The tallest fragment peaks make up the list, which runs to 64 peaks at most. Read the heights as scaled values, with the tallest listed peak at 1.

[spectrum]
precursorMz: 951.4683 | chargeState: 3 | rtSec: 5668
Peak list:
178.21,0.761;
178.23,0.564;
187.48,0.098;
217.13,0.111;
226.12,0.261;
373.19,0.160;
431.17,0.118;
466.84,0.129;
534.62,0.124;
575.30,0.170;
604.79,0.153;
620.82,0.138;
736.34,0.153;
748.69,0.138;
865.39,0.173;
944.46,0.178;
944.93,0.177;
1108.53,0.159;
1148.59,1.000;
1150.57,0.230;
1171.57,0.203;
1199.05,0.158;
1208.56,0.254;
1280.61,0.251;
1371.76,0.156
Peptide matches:
#1 NSDRLIEETISIAMATK[GG]ENMTSQR (prob. 60%)
Neutral mass: 2851.383 Da
Ions assigned: 736.34 (y6), 865.39 (y7), 1208.56 (y9), 604.79 (y9++), 1171.57 (b10), 373.19 (y3-NH3), 620.82 (b11-H2O++)

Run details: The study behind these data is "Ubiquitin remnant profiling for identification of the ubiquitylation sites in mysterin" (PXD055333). The sample was taken from Homo sapiens. Experimental condition: strain: HEK293T; material: cells; genotype: mysterin RING finger and RZ finger mutant (H4014N/H4509A) overexpression; extract: K-ε-GG ubiquitin remnant peptide enrichment. The proteins had been digested by trypsin. The instrument in this experiment was Orbitrap Fusion Lumos; ions were fragmented by HCD.